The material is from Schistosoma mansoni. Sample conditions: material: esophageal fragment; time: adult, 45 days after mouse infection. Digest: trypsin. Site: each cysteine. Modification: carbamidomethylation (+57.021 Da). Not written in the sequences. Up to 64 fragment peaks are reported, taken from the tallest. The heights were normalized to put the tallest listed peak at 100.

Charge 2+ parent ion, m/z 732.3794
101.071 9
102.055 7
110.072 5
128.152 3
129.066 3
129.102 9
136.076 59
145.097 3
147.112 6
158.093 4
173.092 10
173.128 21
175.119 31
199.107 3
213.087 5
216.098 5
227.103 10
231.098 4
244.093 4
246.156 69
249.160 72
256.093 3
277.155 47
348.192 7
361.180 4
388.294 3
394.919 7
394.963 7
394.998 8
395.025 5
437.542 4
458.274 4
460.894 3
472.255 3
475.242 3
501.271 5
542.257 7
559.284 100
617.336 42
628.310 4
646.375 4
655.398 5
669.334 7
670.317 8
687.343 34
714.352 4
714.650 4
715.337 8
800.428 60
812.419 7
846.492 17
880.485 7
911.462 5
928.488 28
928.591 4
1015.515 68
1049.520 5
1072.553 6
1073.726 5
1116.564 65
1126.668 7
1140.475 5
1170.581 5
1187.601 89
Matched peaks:
175.119: y1 +R
246.156: y2 +A
361.180: y3 +D
559.284: y5 +PT
687.343: y6 +Q
800.428: y7 +L
928.488: y8 +Q
1015.515: y9 +S
1116.564: y10 +T
1187.601: y11 +A
277.155: b2 +YL
348.192: b3 +A
158.093: y1-NH3
542.257: y5-NH3
669.334: y6-H2O
670.317: y6-NH3
911.462: y8-NH3
1170.581: y11-NH3
249.160: a2
145.097: int(AT-CO)
173.092: int(AT)
199.107: int(PT)
216.098: int(SQ)
101.071: imm. Q
136.076: imm. Y
Peptide: YLATSQLQPTDAR
Estimated probability: 99%
Chemical formula: C63H102N18O22 | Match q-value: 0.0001 | Neutral mass: 1462.744 Da